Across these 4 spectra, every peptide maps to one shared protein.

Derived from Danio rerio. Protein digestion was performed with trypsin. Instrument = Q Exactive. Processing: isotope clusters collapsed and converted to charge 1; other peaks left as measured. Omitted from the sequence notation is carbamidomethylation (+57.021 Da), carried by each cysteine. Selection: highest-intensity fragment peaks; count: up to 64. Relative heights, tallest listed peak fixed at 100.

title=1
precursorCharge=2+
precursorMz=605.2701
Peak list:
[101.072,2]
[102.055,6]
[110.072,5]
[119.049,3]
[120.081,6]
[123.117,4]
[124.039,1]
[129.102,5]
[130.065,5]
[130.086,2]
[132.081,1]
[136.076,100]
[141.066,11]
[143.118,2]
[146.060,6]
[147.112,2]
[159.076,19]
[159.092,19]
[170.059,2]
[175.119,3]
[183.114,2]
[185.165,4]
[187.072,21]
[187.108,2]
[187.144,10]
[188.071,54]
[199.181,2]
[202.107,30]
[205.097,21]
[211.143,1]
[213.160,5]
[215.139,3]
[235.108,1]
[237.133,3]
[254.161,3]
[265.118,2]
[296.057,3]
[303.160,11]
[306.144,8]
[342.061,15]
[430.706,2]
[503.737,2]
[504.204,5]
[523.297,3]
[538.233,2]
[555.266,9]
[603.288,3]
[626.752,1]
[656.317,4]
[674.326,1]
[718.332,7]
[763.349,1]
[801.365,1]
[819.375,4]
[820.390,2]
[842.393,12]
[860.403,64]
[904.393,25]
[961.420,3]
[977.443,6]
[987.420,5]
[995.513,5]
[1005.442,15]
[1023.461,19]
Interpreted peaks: y1 +W = 205.097, y2 +T = 306.144, y5 +RWD = 763.349, y6 +P = 860.403, y6(2+) = 430.706, y7 +Y = 1023.461, b2 +GE = 187.072, b5 +YPR = 603.288, b7 +WD = 904.393, b8 +T = 1005.442, y6-H2O = 842.393, b8-H2O = 987.420, a2 = 159.076, a8 = 977.443, int(PR) = 254.161, int(PRWD) = 555.266, int(PRWDT) = 656.317, E immonium = 102.055, Y immonium = 136.076, W immonium = 159.092
Candidates, best first:
#1 GEYPRWDTW - 0.99

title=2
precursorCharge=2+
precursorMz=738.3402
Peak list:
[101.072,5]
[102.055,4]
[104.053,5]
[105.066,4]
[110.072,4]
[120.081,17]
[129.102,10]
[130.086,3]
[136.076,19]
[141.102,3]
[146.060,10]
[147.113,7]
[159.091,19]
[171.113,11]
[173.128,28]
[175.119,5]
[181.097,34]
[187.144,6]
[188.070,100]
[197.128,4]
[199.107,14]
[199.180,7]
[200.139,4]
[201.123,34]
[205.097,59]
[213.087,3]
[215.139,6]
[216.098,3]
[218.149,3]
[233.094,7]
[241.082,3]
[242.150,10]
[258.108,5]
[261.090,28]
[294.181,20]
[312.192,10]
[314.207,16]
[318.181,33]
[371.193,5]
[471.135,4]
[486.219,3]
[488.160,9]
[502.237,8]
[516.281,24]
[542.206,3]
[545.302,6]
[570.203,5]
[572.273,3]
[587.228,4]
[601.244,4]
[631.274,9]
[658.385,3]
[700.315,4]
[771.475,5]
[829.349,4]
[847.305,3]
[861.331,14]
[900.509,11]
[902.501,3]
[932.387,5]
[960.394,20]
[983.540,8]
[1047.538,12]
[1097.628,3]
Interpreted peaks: y1 +W = 205.097, y2 +L = 318.181, y4 +PT = 516.281, b2 +ME = 261.090, b4 +IQ = 502.237, b5 +E = 631.274, b7 +DD = 861.331, b8 +V = 960.394, a2 = 233.094, int(PTL-H2O) = 294.181, int(PTL) = 312.192, int(EIQ) = 371.193, int(IQED) = 486.219, int(QEDD) = 488.160, Q immonium = 101.072, E immonium = 102.055, M immonium = 104.053, W immonium = 159.091
Candidates, best first:
#1 MEIQEDDVPTLW - 0.99

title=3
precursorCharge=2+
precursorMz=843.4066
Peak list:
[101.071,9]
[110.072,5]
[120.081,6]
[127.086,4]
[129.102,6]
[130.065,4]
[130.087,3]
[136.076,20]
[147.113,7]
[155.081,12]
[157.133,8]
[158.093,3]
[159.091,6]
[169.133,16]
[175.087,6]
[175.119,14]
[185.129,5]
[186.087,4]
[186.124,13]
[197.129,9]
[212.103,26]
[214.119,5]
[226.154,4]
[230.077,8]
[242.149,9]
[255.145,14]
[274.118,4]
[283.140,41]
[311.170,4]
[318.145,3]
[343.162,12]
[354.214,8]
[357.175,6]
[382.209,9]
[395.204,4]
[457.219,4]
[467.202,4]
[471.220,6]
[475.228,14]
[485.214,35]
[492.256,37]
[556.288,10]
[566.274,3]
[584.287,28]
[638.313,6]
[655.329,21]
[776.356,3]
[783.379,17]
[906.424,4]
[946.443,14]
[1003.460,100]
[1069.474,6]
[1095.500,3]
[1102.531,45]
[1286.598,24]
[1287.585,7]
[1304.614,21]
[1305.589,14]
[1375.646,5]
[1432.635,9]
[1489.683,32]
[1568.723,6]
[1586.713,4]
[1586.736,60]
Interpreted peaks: y1 +R = 175.119, y3 +GY = 395.204, y4 +P = 492.256, y6 +QY = 783.379, y7 +Y = 946.443, y8 +G = 1003.460, y9 +V = 1102.531, y10 +W(ox) = 1304.614, y11 +A = 1375.646, y13 +GG = 1489.683, y14 +P = 1586.736, b2 +VP = 197.129, b4 +GG = 311.170, b5 +A = 382.209, b6 +W(ox) = 584.287, y1-NH3 = 158.093, y4-NH3 = 475.228, y10-NH3 = 1287.585, b6-H2O = 566.274, a2 = 169.133, a3 = 226.154, a5 = 354.214, a6 = 556.288, int(PG-CO) = 127.086, int(PG) = 155.081, int(GGA) = 186.087, int(PGG) = 212.103, int(AW(ox)) = 274.118, int(PGGA) = 283.140, int(YPG) = 318.145, int(PGGAW(ox)) = 485.214, Q immonium = 101.071, Y immonium = 136.076, W immonium = 159.091
Candidates, best first:
#1 VPGGAW(ox)VGYQYPGYR - 0.90

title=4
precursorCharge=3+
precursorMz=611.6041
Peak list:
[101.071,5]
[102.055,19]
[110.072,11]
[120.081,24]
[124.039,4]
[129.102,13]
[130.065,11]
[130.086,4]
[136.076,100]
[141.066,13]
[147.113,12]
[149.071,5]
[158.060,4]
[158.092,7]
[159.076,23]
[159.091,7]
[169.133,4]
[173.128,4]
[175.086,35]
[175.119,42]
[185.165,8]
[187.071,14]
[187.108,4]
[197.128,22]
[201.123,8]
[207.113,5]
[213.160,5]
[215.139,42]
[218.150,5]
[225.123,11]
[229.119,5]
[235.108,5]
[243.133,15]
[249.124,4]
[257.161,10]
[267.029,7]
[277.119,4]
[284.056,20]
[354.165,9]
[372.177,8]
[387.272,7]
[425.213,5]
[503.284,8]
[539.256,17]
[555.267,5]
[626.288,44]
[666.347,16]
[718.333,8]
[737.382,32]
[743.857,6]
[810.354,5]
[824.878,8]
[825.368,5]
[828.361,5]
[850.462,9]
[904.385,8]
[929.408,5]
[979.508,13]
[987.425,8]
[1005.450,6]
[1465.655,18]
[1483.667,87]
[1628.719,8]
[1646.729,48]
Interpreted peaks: y1 +R = 175.119, y3 +SY = 425.213, y4 +N = 539.256, y5 +S = 626.288, y6 +W(ox) = 828.361, y7 +T = 929.408, y11 = 1483.667, y12 +Y = 1646.729, b2 +GE = 187.071, b7 = 904.385, y1-NH3 = 158.092, y6-H2O = 810.354, y11-H2O = 1465.655, y12-H2O = 1628.719, b8-H2O = 987.425, a2 = 159.076, int(PRWD) = 555.267, E immonium = 102.055, Y immonium = 136.076, W immonium = 159.091
Candidates, best first:
#1 GEYPRWDTW(ox)SNSYR - 0.90

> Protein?
Beta-crystallin B1 (crybb1, Q6DGZ8).

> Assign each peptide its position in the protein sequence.
GEYPRWDTW (101-109), GEYPRWDTWSNSYR (101-114), MEIQEDDVPTLW (146-157), VPGGAWVGYQYPGYR (170-184).

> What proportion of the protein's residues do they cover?
The peptides cover 41 of the 232 residues, i.e. 18%.